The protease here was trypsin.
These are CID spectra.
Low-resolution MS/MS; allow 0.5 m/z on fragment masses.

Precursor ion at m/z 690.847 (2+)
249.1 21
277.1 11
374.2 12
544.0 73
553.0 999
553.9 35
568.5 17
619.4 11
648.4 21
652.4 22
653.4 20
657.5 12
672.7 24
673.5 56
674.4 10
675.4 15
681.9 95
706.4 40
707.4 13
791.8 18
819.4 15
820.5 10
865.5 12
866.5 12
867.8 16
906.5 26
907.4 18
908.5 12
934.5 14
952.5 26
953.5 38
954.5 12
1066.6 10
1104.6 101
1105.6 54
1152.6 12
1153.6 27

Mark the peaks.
[(706.4, "y7"), (906.5, "y9 +SI"), (1104.6, "y11 +PT"), (553.0, "y11^2"), (675.4, "b6"), (544.0, "y11-18^2"), (249.1, "a2"), (681.9, "p-18^2"), (707.4, "y7+i"), (907.4, "y9+i"), (1105.6, "y11+i")]

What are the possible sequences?
YIPTSISNMAAGR (near certain, 99%)

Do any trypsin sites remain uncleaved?
None were missed.

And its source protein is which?
3-oxoacyl-[acyl-carrier-protein] synthase 2 (SAMN02745229_03178, A0A1M6BL05, Butyrivibrio fibrisolvens), residues 150 to 162.

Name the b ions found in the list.
b6.